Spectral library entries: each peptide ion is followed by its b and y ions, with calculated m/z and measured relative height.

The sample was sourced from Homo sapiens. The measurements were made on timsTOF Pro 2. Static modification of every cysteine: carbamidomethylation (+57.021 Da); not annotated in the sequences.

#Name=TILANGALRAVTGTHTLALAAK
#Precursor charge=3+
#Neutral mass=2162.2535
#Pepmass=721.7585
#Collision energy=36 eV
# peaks
215.139 50 b2
218.150 38 y2
399.260 33 b4
455.777 61 b9++
463.277 69 y9++
473.308 47 y5
491.296 26 b10++
542.311 53 y11++
570.325 37 b6
586.392 44 y6
591.354 38 b12++
627.364 50 y13++
687.440 26 y7
705.415 22 y14++
738.918 41 b15++
754.446 35 b8
789.442 59 b16++
797.475 10 y16++
824.499 40 y8
825.986 40 y17++
881.502 53 b18++
883.008 100 y18++
918.526 29 y19++
938.044 41 b19++
973.563 56 b20++
975.068 77 y20++
981.584 36 b10
982.568 30 y10
1083.616 45 y11
1182.684 24 y12

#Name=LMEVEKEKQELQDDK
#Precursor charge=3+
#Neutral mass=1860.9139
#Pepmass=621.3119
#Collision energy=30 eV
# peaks
245.132 7 b2
262.140 26 y2
374.180 37 y6++
377.167 30 y3
473.243 27 b4
502.256 37 y8++
505.225 33 y4
558.292 33 b9++
566.778 37 y9++
618.309 39 y5
622.813 15 b10++
630.825 9 y10++
695.346 34 y11++
730.380 13 b6
743.385 32 b12++
744.881 36 y12++
747.352 31 y6
800.898 55 b13++
809.402 100 y13++
859.423 39 b7
874.922 53 y14++
875.411 18 y7
987.518 4 b8
1003.505 36 y8
1132.548 4 y9
1244.619 20 b10

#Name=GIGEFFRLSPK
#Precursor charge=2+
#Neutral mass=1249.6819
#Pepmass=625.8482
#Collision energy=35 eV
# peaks
228.134 20 b3
244.166 33 y2
331.198 42 y3
357.177 19 b4
504.245 13 b5
600.383 23 y5
747.451 34 y6
807.415 24 b7
894.520 31 y7
920.499 22 b8
1007.531 24 b9
1023.562 17 y8
1080.584 100 y9

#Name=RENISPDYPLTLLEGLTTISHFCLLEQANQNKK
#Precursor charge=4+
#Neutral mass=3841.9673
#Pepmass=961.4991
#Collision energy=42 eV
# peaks
389.251 42 y3
406.698 91 b7++
488.230 53 b8++
513.278 40 b4
536.757 82 b9++
593.299 54 b10++
600.310 58 b5
631.352 47 y5
643.822 91 b11++
697.363 48 b6
700.364 61 b12++
702.389 58 y6
746.882 46 y12++
756.906 61 b13++
812.390 48 b7
821.428 69 b14++
849.938 100 b15++
957.004 58 b17++
959.490 48 y8
965.994 34 y16++
975.453 31 b8
1016.518 63 y17++
1073.060 71 y18++
1101.570 77 y19++
1166.092 87 y20++
1185.590 71 b10
1185.659 9 y10
1286.638 17 b11
1329.665 47 b23++
1329.700 66 y23++
1386.207 54 b24++
1399.722 33 b12
1512.806 15 b13

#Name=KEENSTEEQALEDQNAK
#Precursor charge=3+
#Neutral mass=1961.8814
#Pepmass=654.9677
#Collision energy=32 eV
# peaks
409.680 65 b7++
501.230 25 b4
538.231 74 b9++
573.749 74 b10++
575.278 55 y5
588.262 38 b5
689.310 57 b6
704.321 90 y6
817.405 100 y7
818.353 69 b7
888.442 31 y8
947.395 54 b8
1016.501 43 y9
1075.454 23 b9
1146.491 41 b10

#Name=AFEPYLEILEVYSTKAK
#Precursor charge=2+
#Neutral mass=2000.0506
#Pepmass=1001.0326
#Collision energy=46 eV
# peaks
348.155 63 b3
534.325 96 y5
608.271 84 b5
697.388 100 y6
721.356 54 b6
796.456 48 y7
850.398 70 b7
925.499 51 y8
963.482 87 b8
1038.583 84 y9
1151.667 17 y10
1205.609 48 b10
1280.710 55 y11
1393.794 54 y12
1653.910 55 y14

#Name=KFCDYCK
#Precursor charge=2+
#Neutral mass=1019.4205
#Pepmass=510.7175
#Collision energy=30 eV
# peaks
307.143 62 y2
436.201 86 b3
470.207 83 y3
551.228 98 b4
585.234 90 y4
714.292 59 b5
745.264 71 y5
874.322 83 b6
892.333 100 y6

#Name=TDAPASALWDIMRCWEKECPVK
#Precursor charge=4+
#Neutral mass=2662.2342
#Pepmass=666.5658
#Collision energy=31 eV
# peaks
343.234 70 y3
614.278 63 b7
727.362 56 b8
818.394 31 y12++
968.947 65 y14++
1025.489 100 y15++
1140.042 92 y18++
1141.552 50 b11

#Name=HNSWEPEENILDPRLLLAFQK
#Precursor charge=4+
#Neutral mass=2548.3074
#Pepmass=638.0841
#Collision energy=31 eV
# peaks
252.109 51 b2
422.240 23 y3
525.220 55 b4
543.345 100 y9++
654.263 37 b5
657.401 54 y11++
835.485 41 y14++
880.358 66 b7
948.533 31 y16++
1013.054 47 y17++